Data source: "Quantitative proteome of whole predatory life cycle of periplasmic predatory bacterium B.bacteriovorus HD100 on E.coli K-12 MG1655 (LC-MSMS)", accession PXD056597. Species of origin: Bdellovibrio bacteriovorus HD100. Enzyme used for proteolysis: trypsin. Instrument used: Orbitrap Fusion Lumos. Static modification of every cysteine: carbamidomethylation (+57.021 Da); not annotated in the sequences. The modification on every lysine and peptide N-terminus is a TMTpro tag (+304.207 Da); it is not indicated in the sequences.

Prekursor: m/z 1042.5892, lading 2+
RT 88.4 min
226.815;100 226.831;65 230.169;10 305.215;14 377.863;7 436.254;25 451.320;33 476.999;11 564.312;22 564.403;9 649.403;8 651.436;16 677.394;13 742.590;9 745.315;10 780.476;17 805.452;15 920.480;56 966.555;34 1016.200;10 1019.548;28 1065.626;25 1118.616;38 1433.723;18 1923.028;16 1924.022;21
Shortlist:
  MQLQDVVWESLK [99%]
Modified residues: only the fixed ones
Calculated mass: 2083.1633 Da
Share of listed intensity explained: 56%
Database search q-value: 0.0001
Protein: Uncharacterized protein (Bd3529, Q6MHL2)
Observed mass: 2083.164 Da
Order not shown by the fragments: none
Fragment annotation: 451.32 (y1) | 564.40 (y2) | 651.44 (y3) | 780.48 (y4) | 966.56 (y5) | 1065.63 (y6) | 436.25 (b1) | 564.31 (b2) | 677.39 (b3) | 805.45 (b4) | 920.48 (b5) | 1019.55 (b6) | 1118.62 (b7) | 649.40 (a3) | 305.22 (cleaved tag)